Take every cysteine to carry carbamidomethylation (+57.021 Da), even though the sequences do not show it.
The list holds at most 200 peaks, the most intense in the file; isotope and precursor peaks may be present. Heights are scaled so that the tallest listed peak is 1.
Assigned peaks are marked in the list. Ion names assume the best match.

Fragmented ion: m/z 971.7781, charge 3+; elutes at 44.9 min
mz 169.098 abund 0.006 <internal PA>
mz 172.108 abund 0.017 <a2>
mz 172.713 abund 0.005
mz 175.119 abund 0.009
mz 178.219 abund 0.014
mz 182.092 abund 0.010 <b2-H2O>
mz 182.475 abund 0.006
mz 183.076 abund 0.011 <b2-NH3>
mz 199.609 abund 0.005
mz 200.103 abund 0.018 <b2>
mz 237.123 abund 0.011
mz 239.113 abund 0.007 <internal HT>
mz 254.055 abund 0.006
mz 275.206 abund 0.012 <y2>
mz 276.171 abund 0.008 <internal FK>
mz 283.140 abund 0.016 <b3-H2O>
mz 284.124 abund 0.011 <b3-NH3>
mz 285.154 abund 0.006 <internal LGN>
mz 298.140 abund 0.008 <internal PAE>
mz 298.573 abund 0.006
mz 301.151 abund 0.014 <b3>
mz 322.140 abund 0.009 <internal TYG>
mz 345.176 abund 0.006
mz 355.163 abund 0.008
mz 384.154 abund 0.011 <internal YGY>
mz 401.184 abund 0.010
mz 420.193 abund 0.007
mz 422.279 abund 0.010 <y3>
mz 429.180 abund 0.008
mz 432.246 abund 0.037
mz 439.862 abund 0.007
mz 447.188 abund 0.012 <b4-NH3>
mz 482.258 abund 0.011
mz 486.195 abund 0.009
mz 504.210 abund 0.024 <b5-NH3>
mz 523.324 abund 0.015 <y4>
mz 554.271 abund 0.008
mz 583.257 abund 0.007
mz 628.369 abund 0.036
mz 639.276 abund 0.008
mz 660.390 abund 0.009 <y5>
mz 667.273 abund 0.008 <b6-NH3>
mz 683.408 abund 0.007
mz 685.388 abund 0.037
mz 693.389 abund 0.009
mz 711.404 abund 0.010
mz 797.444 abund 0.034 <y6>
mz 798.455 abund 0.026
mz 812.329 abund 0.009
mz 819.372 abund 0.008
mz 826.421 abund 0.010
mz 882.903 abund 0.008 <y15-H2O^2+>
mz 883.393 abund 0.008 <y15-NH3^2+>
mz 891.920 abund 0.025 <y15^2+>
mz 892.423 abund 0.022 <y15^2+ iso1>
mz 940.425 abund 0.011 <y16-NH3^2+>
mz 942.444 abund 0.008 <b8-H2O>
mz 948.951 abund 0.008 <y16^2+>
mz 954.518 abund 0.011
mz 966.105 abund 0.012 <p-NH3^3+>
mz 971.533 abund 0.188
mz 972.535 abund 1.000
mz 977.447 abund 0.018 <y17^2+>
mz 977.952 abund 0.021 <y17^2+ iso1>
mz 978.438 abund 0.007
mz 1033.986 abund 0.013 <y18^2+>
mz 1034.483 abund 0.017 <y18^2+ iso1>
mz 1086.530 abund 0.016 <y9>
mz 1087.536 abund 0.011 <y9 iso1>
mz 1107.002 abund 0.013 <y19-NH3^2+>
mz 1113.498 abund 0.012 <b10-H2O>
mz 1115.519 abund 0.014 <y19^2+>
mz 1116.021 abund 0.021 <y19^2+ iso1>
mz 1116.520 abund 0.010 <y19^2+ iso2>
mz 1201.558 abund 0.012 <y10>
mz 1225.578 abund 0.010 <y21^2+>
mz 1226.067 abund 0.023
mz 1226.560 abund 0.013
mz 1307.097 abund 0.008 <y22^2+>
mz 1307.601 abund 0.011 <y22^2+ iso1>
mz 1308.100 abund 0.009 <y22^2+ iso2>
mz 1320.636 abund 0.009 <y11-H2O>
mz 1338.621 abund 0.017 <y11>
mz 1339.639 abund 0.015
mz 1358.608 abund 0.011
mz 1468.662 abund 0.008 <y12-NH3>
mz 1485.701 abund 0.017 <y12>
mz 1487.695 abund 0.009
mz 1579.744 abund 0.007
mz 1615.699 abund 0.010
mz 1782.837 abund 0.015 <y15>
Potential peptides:
1. QATYGYYLGNPAEFHDSSDHHTFKK, probability 0.99
PTMs: none
Chemical formula: C132H181N35O41
Calculated monoisotopic mass: 2912.3154 Da
Precursor error: -1.0 ppm
Intensity explained: 29%
Protein: Reticulocalbin-1 (RCN1, Q15293)
Position in protein: 142-166
Organism: Homo sapiens
Precursor neutral mass: 2912.312 Da
Stretches of unproven order: Q1-A2, G5-Y6, P11-E13, S17-D19

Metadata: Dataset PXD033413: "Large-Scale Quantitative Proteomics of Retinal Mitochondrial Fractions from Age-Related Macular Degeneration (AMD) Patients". Sample origin: Homo sapiens. Sample conditions: material: retinal pigment epithelium, organelle-enriched fraction; clinical group: early AMD (Minnesota Grading System stage 2). enzyme=trypsin. Instrument used: Orbitrap Fusion Lumos.